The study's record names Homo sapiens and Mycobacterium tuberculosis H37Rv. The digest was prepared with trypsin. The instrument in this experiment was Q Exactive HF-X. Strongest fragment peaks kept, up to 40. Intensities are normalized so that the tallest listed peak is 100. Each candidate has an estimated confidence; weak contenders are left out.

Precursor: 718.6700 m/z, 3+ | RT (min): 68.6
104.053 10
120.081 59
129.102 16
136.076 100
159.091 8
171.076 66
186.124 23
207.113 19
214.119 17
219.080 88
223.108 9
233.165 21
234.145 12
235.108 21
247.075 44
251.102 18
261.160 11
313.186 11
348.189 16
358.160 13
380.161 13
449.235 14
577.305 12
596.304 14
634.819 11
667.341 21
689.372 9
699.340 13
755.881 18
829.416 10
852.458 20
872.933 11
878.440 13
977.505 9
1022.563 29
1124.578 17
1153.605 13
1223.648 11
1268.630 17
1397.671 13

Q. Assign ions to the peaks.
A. y2 +SK at 234.145; y3 +N at 348.189; y4 +T at 449.235; y5 +F at 596.304; y6 +A at 667.341; y7 +K[Carbamidomethyl] at 852.458; y9 +GL at 1022.563; y10 +M at 1153.605; y10++ at 577.305; y11 +D at 1268.630; y11++ at 634.819; y12 +E at 1397.671; y12++ at 699.340; y13++ +L at 755.881; y14++ +F at 829.416; y15++ +S at 872.933; b2 +DM at 247.075; y1-H2O at 129.102; a2 at 219.080; internal-SF-CO at 207.113; internal-YS-CO at 223.108; internal-FL-CO at 233.165; internal-SF at 235.108; internal-YS at 251.102; internal-FL at 261.160; internal-LED at 358.160; imm. M at 104.053; imm. F at 120.081; imm. Y at 136.076

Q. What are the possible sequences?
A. DMYSFLEDMGLK[Carbamidomethyl]AFTNSK - 0.90

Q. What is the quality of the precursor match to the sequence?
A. Calculated m/z: 718.6676; error: +3.4 ppm.

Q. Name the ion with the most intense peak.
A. The peak at m/z 136.076 belongs to imm. Y, i.e. the immonium ion of tyrosine.

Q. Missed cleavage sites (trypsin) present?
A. Count: 0.

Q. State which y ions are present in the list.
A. y2, y3, y4, y5, y6, y7, y9, y10, y11, y12, y13, y14 and y15.